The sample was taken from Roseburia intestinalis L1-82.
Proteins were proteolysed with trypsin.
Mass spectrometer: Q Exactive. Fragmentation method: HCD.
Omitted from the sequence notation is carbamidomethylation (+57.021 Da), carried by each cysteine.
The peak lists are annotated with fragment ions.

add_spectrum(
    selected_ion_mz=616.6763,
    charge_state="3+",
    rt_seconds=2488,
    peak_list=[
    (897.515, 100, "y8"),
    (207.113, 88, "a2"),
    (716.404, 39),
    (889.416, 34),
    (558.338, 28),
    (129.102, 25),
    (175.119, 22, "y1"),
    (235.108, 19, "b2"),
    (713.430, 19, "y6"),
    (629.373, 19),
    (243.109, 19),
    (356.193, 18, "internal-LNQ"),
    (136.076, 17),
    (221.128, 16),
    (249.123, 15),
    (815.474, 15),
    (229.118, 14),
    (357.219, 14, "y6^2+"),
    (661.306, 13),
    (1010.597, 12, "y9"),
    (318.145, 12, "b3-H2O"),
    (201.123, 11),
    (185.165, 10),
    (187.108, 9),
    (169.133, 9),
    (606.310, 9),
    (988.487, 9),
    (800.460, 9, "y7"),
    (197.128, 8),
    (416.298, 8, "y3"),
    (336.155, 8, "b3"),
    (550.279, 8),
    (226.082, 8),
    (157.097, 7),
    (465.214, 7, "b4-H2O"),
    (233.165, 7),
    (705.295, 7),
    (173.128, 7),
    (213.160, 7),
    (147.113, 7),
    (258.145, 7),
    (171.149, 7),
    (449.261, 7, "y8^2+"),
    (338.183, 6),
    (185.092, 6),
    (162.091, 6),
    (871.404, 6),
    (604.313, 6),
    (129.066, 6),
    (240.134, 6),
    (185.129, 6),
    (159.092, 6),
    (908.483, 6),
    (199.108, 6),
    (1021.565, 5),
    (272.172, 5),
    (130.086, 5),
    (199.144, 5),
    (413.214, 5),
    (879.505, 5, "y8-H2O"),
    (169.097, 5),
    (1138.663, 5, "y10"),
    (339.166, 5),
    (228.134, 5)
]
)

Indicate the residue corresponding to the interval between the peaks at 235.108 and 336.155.
A gap of 101.047 fits threonine (T), residue mass 101.048.

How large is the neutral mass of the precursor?
Applying (m/z − 1.00728) × 3 yields 1847.007 Da.

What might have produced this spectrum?
SFTFLNQLPSPAEIKR - secure, 99%

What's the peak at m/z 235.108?
The ion b2 accounts for m/z 235.108: the first 2 residues (SF), charge 1+.

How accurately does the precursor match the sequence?
With a calculated m/z of 616.6720, the error comes to +7.0 ppm.

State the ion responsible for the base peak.
The m/z 897.515 peak is y8, meaning the last 8 residues (PSPAEIKR), charge 1+.